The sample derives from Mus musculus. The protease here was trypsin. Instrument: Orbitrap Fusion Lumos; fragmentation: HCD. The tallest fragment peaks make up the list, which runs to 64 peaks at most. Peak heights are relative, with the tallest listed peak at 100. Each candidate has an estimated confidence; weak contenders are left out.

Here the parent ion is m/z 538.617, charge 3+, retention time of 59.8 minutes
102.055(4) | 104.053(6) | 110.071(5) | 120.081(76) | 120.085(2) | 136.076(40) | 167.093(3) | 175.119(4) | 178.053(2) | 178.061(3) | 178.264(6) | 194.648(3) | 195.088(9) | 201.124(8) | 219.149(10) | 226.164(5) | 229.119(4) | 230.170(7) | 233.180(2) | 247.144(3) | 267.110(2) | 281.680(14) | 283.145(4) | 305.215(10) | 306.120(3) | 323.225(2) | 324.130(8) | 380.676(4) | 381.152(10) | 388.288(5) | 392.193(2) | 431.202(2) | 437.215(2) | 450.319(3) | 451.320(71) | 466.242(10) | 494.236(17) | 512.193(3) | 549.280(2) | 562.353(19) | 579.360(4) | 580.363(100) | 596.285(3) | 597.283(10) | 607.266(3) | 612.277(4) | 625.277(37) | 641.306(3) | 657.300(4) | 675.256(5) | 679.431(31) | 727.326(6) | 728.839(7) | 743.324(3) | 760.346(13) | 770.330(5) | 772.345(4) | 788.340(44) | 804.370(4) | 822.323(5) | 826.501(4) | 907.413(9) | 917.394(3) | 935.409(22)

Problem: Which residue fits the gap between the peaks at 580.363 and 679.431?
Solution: The gap equals 99.068 and corresponds to valine (V), which has a residue mass of 99.068.

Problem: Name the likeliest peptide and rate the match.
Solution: GHEGIMYFVEK(+304.21)
Probability: 99%
Alternatives: none close

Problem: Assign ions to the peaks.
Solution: 451.320 = y1, 226.164 = y1^2+, 580.363 = y2, 679.431 = y3, 826.501 = y4, 195.088 = b2, 324.130 = b3, 381.152 = b4, 494.236 = b5, 625.277 = b6, 788.340 = b7, 935.409 = b8, 562.353 = y2-H2O, 281.680 = y2-H2O^2+, 306.120 = b3-H2O, 607.266 = b6-H2O, 770.330 = b7-H2O, 917.394 = b8-H2O, 167.093 = a2, 466.242 = a5, 597.283 = a6, 760.346 = a7, 907.413 = a8, 201.124 = int VE-CO, 219.149 = int FV-CO, 229.119 = int VE, 247.144 = int FV, 267.110 = int HE, 437.215 = int HEGI, 102.055 = imm(E), 104.053 = imm(M), 110.071 = imm(H), 120.081 = imm(F), 136.076 = imm(Y), 305.215 = whole tag

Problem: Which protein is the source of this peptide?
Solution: Myomesin-1 (Myom1, Q62234), residues 645 to 655.

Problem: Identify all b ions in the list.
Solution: b2, b3, b4, b5, b6, b7 and b8.

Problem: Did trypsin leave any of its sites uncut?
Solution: Missed sites: 0.